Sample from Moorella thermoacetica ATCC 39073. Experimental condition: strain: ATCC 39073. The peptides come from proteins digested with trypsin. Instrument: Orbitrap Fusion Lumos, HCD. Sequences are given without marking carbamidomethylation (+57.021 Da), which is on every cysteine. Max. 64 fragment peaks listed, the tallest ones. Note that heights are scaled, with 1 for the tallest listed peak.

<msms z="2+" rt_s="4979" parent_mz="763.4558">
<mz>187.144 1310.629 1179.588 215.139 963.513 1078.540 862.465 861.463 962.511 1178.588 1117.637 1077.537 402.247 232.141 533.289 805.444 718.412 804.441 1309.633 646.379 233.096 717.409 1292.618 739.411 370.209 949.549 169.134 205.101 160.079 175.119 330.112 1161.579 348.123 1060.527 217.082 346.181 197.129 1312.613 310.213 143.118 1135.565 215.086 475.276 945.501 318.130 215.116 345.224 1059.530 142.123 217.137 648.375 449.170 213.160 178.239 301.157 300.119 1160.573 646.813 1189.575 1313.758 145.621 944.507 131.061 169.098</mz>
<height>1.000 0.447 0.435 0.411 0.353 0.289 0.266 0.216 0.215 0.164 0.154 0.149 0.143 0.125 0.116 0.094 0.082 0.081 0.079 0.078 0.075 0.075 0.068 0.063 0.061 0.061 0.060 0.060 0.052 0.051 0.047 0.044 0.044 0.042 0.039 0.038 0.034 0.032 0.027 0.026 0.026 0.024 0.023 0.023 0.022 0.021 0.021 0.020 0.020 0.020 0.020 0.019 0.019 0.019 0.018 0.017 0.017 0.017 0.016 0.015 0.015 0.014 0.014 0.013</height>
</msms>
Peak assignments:
175.12: y1
213.16: b2
215.12: y2-17
232.14: y2
310.21: b3
370.21: y7^2
475.28: y9^2
648.38: y13-18^2
739.41: y7
949.55: y9
1117.64: y11
1313.76: y13
Leading candidate: VLPVPAPLPPELAGR (confidence 0.90)
Chemical formula: C72H120N18O18
Calculated monoisotopic mass: 1524.9028 Da
Precursor mass error: -3.8 ppm
Share of listed intensity explained: 10%
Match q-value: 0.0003
Protein's organism: Moorella thermoacetica
Order taken from the database: V1-L2, P5-A6, P7-L8, P9-A13